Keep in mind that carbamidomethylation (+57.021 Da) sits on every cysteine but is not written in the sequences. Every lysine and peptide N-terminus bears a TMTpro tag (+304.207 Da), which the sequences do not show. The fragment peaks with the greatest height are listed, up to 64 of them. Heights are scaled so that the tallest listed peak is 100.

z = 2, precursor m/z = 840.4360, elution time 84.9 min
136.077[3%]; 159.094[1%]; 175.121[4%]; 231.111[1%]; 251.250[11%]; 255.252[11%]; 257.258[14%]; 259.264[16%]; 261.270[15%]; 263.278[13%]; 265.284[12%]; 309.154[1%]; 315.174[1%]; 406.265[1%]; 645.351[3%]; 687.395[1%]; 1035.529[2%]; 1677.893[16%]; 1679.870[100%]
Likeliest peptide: GPADGYAAIAQADR
Reliability: low
Peak identities: y1 175.12; y10 1035.53; b4 645.35; precursor 1679.87; Imm-Y 136.08

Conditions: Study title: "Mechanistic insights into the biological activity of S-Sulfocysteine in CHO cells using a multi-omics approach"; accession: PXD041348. Source organism: Cricetulus griseus. The sample: run type: fraction series; strain: CHO-K1 GS; material: cells; extract: tryptic peptides, high pH reversed-phase fraction; fraction: fraction 2. The protease used was trypsin. The mass spectrometer used for acquisition was timsTOF Pro.